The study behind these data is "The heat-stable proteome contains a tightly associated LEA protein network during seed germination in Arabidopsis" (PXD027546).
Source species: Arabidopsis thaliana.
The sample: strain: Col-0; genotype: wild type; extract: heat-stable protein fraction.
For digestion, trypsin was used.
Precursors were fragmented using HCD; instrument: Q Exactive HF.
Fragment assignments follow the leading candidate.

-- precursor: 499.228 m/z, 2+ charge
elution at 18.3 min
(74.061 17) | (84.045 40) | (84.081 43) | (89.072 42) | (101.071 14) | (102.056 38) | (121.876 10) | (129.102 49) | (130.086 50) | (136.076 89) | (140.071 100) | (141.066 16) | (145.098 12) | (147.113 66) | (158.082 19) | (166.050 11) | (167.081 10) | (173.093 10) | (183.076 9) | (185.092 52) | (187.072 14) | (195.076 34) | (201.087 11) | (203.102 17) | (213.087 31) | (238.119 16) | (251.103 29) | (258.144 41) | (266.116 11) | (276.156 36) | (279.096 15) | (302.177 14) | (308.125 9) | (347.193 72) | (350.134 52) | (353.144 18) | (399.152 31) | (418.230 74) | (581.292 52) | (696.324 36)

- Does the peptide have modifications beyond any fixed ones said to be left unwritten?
  No.

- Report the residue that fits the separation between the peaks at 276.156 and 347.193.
  That is a gap of 71.037, so it matches alanine (A) (residue mass 71.037).

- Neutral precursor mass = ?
  996.441 Da. Working: subtract the proton mass 1.00728 from the m/z, then multiply by 2.

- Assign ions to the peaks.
  74.061 (immonium T); 84.045 (immonium E-H2O); 84.081 (immonium K-NH3); 102.056 (a1); 129.102 (y1-H2O); 130.086 (y1-NH3); 136.076 (immonium Y); 145.098 (int(TA-CO)); 147.113 (y1); 173.093 (int(TA)); 183.076 (int(AE-H2O)); 187.072 (int(AD)); 201.087 (int(AE)); 203.102 (a2); 213.087 (b2-H2O); 251.103 (int(DY-CO)); 258.144 (y2-H2O); 276.156 (y2); 279.096 (int(DY)); 347.193 (y3); 350.134 (int(ADY)); 399.152 (b4-H2O); 418.230 (y4); 581.292 (y5); 696.324 (y6)

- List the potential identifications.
  ETADYAAEK
Match confidence: 99%
Not ruled out: none

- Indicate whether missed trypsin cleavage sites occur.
  No missed cleavages.

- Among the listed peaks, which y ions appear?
  y1, y2, y3, y4, y5 and y6.